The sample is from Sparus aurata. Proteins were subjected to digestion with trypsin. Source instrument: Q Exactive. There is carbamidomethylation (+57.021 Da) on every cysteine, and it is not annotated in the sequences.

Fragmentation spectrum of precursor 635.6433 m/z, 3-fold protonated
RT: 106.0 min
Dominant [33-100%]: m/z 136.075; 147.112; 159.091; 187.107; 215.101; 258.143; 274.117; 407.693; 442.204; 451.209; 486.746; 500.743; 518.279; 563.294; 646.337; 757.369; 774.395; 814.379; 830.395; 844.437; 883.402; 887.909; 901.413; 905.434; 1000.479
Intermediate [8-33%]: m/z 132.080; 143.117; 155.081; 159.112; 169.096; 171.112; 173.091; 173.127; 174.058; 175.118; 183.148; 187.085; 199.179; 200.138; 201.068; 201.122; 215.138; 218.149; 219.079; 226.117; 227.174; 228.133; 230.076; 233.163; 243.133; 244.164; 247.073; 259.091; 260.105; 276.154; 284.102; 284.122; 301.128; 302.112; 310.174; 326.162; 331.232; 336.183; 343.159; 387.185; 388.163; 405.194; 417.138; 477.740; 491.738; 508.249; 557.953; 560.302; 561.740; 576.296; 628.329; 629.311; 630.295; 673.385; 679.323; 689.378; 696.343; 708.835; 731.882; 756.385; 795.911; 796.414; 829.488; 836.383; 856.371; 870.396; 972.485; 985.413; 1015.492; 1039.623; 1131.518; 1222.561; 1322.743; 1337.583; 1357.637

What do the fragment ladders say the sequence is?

The neutral mass is 1903.908 Da for the 3+ precursor at m/z 635.6433.

y ladder, read from the C-terminal end, beginning with water plus a proton (19.018):
y1 147.112: +128.094 = K
y2 276.154: +129.042 = E
y3 405.194: +129.040 = E
y4 518.279: +113.085 = L/I
y5 646.337: +128.058 = Q
y6 774.395: +128.058 = Q
y7 905.434: +131.039 = M
Delta mass, final y ion to intact peptide (MH+): 999.48 = a gap that this step does not resolve

Start at 1.007 (a proton) and follow the b series from the N-terminus:
b2 301.128: +300.121 = a gap that may be H + Y, or N + W (this step gives no order)
b? 814.379: +513.251 = a gap that this step does not resolve
b? 901.413: +87.034 = S
b? 1000.479: +99.066 = V
b? 1131.518: +131.039 = M

The steps fix [gap 300.121][gap 513.251]SVMQQLEEK, where a mass stands for residues that they leave open. Each L may be isoleucine.

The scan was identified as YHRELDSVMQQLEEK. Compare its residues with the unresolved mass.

Gap 300.121 -> YH (300.122)
Gap 513.251 -> RELD (513.255)
Calculated mass 1903.910 Da; observed 1903.908 Da.

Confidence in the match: 99%
Annotation: {"y1": 147.112, "y2": 276.154, "y3": 405.194, "y4": 518.279, "y5": 646.337, "y6": 774.395, "y7": 905.434, "b2": 301.128, "b6": 814.379, "b6++": 407.693, "b7": 901.413, "b7++": 451.209, "b8": 1000.479, "b8++": 500.743, "b9": 1131.518, "b10++": 630.295, "y2-H2O": 258.143, "y3-H2O": 387.185, "y5-H2O": 628.329, "y5-NH3": 629.311, "y6-H2O": 756.385, "y6-NH3": 757.369, "b7-H2O": 883.402, "b7-H2O++": 442.204, "b8-H2O++": 491.738, "a8": 972.485, "internal SV-CO": 159.112, "internal SV-H2O": 169.096, "internal SV": 187.107, "internal EL-CO": 215.138, "internal EL": 243.133, "internal EE": 259.091, "internal MQ": 260.105, "internal MQQ": 388.163, "Imm-Y": 136.075}